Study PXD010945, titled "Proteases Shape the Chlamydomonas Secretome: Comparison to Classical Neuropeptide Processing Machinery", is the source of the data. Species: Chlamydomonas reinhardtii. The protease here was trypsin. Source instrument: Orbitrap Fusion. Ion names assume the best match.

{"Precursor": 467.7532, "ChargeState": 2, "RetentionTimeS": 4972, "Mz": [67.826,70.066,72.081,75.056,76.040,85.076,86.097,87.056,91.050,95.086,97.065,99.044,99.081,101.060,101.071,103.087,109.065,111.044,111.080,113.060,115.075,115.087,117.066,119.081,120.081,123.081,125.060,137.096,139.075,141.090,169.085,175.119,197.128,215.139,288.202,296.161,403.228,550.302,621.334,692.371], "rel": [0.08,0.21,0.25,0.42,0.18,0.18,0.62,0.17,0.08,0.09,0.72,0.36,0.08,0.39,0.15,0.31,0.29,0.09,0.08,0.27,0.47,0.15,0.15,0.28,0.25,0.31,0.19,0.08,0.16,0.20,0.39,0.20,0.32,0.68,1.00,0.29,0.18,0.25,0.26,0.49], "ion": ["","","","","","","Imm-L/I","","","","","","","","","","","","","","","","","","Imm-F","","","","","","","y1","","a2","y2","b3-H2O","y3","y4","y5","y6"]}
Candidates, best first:
* EIAAFDIR | confident, 99%
PTMs: none; Chemical formula: C42H67N11O13; Precursor mass error: -0.1 ppm; Matched intensity: 37%; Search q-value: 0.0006; Source protein: Ubiquitin thioesterase OTU (CHLRE_09g409050v5, A0A2K3DFG9); Location: 293-300; Species: Chlamydomonas reinhardtii; Order not shown by the fragments: E1-I2